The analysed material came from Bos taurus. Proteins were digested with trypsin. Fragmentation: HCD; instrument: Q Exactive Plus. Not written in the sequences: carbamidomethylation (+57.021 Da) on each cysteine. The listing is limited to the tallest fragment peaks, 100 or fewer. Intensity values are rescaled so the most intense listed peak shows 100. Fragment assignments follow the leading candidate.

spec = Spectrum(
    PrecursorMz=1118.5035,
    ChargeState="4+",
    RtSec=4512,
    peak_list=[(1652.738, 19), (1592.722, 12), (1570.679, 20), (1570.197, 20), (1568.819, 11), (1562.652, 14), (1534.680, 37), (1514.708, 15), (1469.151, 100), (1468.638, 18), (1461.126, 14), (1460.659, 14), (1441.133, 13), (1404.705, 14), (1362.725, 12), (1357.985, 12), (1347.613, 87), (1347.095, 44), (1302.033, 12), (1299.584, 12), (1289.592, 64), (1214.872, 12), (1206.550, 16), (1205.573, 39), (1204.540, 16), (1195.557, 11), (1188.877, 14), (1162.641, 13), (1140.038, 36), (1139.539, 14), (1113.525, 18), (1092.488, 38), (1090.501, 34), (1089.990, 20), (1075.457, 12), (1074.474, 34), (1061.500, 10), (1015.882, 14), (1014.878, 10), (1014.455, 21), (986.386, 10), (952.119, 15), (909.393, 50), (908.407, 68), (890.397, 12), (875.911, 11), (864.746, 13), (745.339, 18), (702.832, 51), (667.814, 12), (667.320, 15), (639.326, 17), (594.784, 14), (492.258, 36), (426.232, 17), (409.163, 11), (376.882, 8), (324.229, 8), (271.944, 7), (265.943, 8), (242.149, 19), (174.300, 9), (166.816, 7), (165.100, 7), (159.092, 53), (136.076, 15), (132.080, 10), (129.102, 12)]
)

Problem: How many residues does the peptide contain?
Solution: The peptide is 40 residues long.

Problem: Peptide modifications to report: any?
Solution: None to report.

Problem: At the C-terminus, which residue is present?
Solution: R = arginine.

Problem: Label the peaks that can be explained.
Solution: 492.258 = y4, 639.326 = y5 +F, 1014.455 = y8 +CSQ, 1113.525 = y9 +V, 1299.584 = y10 +W, 1514.708 = y13 +SGA, 875.911 = y15(2+) +VH, 1061.500 = y18(2+) +SFH, 1089.990 = y19(2+) +G, 1139.539 = y20(2+) +V, 1289.592 = y23(2+) +GNE, 1347.095 = y24(2+) +D, 1468.638 = y26(2+) +GW, 745.339 = b7, 908.407 = b8 +Y, 1092.488 = b10 +PS, 1205.573 = b11 +L, 667.320 = b12(2+) +Q, 702.832 = b13(2+) +A, 1592.722 = b15 +MG, 1206.550 = b33(3+), 1195.557 = y21-NH3(2+), 890.397 = b8-H2O, 1074.474 = b10-H2O, 1075.457 = b10-NH3, 594.784 = b11-NH3(2+), 242.149 = int. LQ, 426.232 = int. PSLQ, 136.076 = immonium Y, 159.092 = immonium W, 1090.501 = y19(2+) iso1, 1140.038 = y20(2+) iso1

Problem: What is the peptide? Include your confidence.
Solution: KGELSDDYPSLQAMGWDGNEVGSFHVHSGAWVCSQFPGYR
Probability correct: 99%

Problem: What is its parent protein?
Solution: Beta-crystallin A4 (CRYBA4, P11842), residues 133 to 172.

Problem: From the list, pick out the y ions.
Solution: y4, y5, y8, y9, y10, y13, y15, y18, y19, y20, y23, y24 and y26.